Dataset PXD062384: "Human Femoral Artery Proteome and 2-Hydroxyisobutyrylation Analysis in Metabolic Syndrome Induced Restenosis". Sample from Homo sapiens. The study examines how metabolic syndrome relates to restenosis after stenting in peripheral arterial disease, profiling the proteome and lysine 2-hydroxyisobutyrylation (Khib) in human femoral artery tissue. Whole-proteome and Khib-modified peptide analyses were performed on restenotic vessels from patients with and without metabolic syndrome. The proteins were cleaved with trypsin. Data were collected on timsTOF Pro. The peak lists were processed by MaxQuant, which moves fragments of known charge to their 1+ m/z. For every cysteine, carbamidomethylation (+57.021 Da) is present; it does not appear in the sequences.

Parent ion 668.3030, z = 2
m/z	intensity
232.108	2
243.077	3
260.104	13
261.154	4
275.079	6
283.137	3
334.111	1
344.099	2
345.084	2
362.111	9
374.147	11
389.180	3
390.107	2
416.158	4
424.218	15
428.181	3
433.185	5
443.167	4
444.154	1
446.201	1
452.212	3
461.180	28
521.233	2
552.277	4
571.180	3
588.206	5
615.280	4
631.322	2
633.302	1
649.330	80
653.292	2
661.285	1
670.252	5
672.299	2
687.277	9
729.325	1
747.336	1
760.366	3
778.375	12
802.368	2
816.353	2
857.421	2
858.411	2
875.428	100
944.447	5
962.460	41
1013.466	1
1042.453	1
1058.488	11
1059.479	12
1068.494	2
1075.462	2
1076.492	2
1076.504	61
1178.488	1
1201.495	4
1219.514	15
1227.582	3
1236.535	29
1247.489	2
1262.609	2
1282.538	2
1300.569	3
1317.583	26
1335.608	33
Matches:
  VCNSPEPQYGGK: 0.99
Modifications: only the fixed ones | Calculated mass: 1334.5925 Da | Backbone bonds with an ion: 9 of 11 | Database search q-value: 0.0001 | From protein: Thrombospondin-2 (THBS2, P35442) | Position in protein: 520-531 | Protein's organism: Homo sapiens | Neutral mass: 1334.591 Da | Residues whose order the peaks leave open: G10-K12
Peak assignments: 232.108 a2, 260.104 b2, 261.154 y3, 275.079 CN internal, 362.111 CNS internal, 374.147 b3, 389.180 PQY internal, 424.218 y4, 428.181 NSPE internal, 433.185 a4, 443.167 b4-H2O, 444.154 b4-NH3, 446.201 PQYG internal, 452.212 PEPQ internal, 461.180 b4, 552.277 y5, 615.280 PEPQY internal, 649.330 y6, 670.252 b6-NH3, 672.299 PEPQYG internal, 687.277 b6, 760.366 y7-H2O, 778.375 y7, 857.421 y8-H2O, 858.411 y8-NH3, 875.428 y8, 944.447 y9-H2O, 962.460 y9, 1058.488 y10-H2O, 1059.479 y10-NH3, 1075.462 b9, 1076.504 y10, 1219.514 y11-NH3, 1236.535 y11, 1335.608 precursor